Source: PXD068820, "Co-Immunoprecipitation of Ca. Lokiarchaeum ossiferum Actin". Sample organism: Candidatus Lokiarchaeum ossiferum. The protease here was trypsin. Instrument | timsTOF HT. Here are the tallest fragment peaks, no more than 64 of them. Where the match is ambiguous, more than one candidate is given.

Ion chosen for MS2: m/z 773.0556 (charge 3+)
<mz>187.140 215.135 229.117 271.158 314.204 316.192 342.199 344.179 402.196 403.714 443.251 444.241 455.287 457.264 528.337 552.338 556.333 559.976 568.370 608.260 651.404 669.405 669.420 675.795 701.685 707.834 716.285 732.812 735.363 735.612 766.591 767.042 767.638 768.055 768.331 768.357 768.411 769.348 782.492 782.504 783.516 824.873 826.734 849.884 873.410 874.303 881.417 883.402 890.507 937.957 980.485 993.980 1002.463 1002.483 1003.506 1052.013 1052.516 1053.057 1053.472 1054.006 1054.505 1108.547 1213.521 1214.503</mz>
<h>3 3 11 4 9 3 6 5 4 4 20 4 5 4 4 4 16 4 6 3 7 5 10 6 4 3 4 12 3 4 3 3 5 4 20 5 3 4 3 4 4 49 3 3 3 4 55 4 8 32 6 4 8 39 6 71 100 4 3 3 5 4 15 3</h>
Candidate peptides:
#1 TIVELLIANHPMDC[+57.0215]LYC[+57.0215]VR | firm
Elemental formula: C101H165N27O29S3
Theoretical neutral mass: 2316.1429 Da
Share of listed intensity explained: 73%
Source protein: NAD(P)H-quinone oxidoreductase subunit I, chloroplastic (NEF87_001209, A0ABY6HR14)
Observed mass: 2316.145 Da
Stretches of unproven order: P11-R19
Assignments:
mz,ion
229.117,int(VE)
314.204,b3
443.251,b4
455.287,int(IVEL)
528.337,a5
556.333,b5
651.404,b6-18
669.420,b6
675.795,y10^2
732.812,y11^2
767.042,precursor-18^3
768.331,y12^2
782.504,b7
824.873,y13^2
881.417,y14^2
937.957,y15^2
1002.483,y16^2
1052.013,y17^2
1052.516,y17^2 M+1
1108.547,y18^2
1213.521,y9